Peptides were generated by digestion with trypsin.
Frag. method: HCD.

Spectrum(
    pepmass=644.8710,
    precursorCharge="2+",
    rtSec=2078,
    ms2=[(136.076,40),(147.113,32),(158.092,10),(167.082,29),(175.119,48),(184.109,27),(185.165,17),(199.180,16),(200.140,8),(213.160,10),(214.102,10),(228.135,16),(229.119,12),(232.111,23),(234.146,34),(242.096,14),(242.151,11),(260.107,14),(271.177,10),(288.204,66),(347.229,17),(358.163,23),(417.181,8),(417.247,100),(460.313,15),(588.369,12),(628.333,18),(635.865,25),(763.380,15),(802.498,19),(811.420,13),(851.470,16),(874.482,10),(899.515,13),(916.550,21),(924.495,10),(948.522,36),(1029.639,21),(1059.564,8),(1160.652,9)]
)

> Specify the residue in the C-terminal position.
Lysine, written K.

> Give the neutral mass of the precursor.
Take the m/z, subtract 1.00728, multiply what remains by 2, and you get 1287.727 Da.

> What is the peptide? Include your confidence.
1. QMLNTLQLLSK (confidence 0.99)

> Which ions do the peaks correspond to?
147.113 (y1) | 232.111 (a2) | 234.146 (y2) | 242.096 (b2-H2O) | 260.107 (b2) | 347.229 (y3) | 460.313 (y4) | 588.369 (y5) | 635.865 (prec-H2O++) | 802.498 (y7) | 811.420 (b7-H2O) | 899.515 (y8-NH3) | 916.550 (y8) | 924.495 (b8-H2O) | 1029.639 (y9) | 1160.652 (y10)

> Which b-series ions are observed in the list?
b2.

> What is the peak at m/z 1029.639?
That peak, m/z 1029.639, is y9: the last 9 residues (LNTLQLLSK), charge 1+.

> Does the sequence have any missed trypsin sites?
Zero missed sites.

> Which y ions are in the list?
y1, y2, y3, y4, y5, y7, y8, y9 and y10.